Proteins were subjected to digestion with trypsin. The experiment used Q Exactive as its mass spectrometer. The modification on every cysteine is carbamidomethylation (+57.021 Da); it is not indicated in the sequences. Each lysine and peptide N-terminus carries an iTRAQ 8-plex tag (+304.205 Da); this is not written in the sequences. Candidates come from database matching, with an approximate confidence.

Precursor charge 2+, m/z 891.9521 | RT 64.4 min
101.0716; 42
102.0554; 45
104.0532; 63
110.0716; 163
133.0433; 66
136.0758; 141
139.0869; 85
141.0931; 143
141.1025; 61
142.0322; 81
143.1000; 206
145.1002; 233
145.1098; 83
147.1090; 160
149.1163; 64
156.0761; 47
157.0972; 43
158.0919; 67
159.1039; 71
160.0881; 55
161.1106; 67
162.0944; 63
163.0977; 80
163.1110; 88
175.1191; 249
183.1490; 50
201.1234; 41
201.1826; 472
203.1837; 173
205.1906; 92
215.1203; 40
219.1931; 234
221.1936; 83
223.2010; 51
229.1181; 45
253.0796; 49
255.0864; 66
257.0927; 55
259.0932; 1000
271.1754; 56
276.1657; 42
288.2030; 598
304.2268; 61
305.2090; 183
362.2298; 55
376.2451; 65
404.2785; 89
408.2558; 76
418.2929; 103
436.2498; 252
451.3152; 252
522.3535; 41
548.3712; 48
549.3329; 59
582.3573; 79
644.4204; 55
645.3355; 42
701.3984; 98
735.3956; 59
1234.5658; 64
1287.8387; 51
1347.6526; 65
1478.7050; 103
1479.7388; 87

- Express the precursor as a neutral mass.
  It comes to 1781.890 Da, via (m/z − 1.00728) × 2.

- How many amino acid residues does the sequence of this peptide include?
  It contains 13 residues.

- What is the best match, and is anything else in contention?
  MLGQ[+0.9840]MTDQVADLR
Match confidence: 95%

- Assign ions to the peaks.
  {"175.12": "y1", "288.20": "y2", "701.40": "y6", "1234.57": "y11", "1347.65": "y12", "436.25": "b1", "549.33": "b2", "735.40": "b4", "158.09": "y1-NH3", "271.18": "y2-NH3", "408.26": "a1", "101.07": "imm Q", "104.05": "imm M", "305.21": "whole tag"}

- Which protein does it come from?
  Vinculin (VCL, P18206), residues 327 to 339.

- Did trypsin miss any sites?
  There are none.